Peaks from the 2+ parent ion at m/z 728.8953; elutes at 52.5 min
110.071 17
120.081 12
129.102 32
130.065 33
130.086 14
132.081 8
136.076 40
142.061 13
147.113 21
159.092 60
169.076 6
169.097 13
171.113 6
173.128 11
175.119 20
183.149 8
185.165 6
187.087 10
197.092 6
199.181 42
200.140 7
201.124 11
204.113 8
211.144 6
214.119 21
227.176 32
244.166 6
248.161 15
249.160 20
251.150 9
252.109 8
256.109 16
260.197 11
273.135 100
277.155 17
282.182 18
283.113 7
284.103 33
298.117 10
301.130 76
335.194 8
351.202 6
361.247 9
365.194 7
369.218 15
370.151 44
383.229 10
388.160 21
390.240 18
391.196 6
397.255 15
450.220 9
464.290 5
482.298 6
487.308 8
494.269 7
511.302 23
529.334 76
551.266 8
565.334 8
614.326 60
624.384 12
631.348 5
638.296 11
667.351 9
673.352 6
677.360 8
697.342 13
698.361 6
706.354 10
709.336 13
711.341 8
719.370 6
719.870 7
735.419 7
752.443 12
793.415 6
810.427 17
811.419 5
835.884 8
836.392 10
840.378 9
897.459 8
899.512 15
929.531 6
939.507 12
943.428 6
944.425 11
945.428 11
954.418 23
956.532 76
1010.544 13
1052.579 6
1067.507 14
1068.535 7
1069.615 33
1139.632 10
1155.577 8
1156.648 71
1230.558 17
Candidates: {"NWSLGFQINHIK": "highly likely"}
PTMs: none
Cleavages seen: 10 of 11
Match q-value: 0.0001
Observed mass: 1455.776 Da
Order not fixed by the main ion series: N1-W2
Explained peaks:
- 147.113: y1+
- 260.197: y2+
- 397.255: y3+
- 511.302: y4+
- 624.384: y5+
- 752.443: y6+
- 899.512: y7+
- 956.532: y8+
- 1069.615: y9+
- 1156.648: y10+
- 301.130: b2+
- 388.160: b3+
- 129.102: y1-H2O+
- 130.086: y1-NH3+
- 494.269: y4-NH3+
- 735.419: y6-NH3+
- 939.507: y8-NH3+
- 1052.579: y9-NH3+
- 1139.632: y10-NH3+
- 284.103: b2-NH3+
- 370.151: b3-H2O+
- 273.135: a2+
- 171.113: internal-LG
- 173.128: internal-SL-CO
- 201.124: internal-SL
- 251.150: internal-HI
- 252.109: internal-NH
- 365.194: internal-INH
- 110.071: imm H
- 120.081: imm F
- 159.092: imm W

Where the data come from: The sample derives from Maribacter sp. MAR_2009_72. Experimental condition: strain: MAR_2009_72 (DSM 29384); material: cells; medium: HaHa_100V with 0.3 g/L casamino acids; treatment: galactose; dose: 2 g/L; time: harvest at OD600 0.25. Digestion: trypsin. Measured on Q Exactive HF (HCD).